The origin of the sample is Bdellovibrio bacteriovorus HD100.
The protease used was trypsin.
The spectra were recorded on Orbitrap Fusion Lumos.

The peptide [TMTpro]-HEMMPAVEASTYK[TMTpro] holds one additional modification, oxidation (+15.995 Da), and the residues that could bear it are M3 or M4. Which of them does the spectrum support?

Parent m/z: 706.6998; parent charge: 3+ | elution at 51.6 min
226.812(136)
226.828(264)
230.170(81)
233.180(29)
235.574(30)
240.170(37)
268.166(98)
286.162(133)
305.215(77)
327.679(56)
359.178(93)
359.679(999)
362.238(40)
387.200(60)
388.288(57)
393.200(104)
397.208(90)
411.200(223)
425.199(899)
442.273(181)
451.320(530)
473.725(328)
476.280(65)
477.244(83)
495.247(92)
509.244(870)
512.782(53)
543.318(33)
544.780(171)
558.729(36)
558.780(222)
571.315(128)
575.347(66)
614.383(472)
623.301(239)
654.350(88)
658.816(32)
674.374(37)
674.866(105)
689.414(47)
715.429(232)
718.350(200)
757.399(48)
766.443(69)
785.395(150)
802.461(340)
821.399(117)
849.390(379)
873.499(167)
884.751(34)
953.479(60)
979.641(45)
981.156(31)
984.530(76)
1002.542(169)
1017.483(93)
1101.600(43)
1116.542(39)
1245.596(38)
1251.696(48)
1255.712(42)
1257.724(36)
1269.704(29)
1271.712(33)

The site is M3, that is, [TMTpro]-HEM[Oxidation]MPAVEASTYK[TMTpro]. On the basis of b3++ at 359.679 and b3 at 718.350, the site that fits is M3, not M4.

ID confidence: 98%
Marked peaks: y1 at 451.32, y2 at 614.38, y3 at 715.43, y4 at 802.46, y5 at 873.50, y6 at 1002.54, y7 at 1101.60, y9 at 1269.70, b1 at 442.27, b2 at 571.32, b2++ at 286.16, b3 at 718.35, b3++ at 359.68, b4 at 849.39, b4++ at 425.20, b5++ at 473.73, b6 at 1017.48, b6++ at 509.24, b7 at 1116.54, b7++ at 558.78, b8 at 1245.60, b8++ at 623.30, b9++ at 658.82, y6-H2O at 984.53, y9-H2O at 1251.70, b3-CH4SO at 654.35, b4-CH4SO at 785.40, b6-CH4SO at 953.48, a2 at 543.32, a4 at 821.40, int. PAV at 268.17, int. PAVE at 397.21, cleaved tag at 305.22